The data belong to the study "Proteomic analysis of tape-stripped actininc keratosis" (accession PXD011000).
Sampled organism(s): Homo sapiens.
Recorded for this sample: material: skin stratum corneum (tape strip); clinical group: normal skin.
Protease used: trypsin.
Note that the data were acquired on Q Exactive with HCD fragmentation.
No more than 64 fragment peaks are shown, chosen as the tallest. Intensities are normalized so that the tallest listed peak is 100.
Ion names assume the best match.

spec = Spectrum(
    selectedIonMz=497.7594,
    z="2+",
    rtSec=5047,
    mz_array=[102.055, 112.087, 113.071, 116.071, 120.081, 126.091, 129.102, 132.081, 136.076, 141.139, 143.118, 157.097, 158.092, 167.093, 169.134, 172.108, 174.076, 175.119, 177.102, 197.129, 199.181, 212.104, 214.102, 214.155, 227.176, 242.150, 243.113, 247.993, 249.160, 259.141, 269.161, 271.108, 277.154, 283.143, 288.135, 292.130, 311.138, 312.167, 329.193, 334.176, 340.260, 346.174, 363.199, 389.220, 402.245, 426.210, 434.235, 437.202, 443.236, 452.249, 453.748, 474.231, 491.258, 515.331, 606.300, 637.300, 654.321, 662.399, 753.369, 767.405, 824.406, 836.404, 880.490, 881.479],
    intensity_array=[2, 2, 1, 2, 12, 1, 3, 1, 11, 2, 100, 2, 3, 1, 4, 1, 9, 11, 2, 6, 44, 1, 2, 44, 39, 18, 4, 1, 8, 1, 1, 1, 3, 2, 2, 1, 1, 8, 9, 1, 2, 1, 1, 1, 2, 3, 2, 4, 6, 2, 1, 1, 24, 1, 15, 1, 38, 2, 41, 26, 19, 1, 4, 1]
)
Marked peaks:
175.119 y1
329.193 y3
443.236 y4
606.300 y5
753.369 y6
824.406 y7
242.150 b2
389.220 b3
158.092 y1-NH3
312.167 y3-NH3
426.210 y4-NH3
143.118 a1
214.155 a2
212.104 internal NP
283.143 internal FY-CO
311.138 internal FY
112.087 imm. R-NH3
120.081 imm. F
136.076 imm. Y
ID: (+57.02)-LAFYNPGR
Estimated confidence: fairly high, 85%
Other contenders: other (very low, 15%)
Modified residues: carbamidomethylation on the N-terminus
Intensity explained: 54%
Bond coverage: 6 of 7
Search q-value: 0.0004
Species: Homo sapiens
Order taken from the database: P6-G7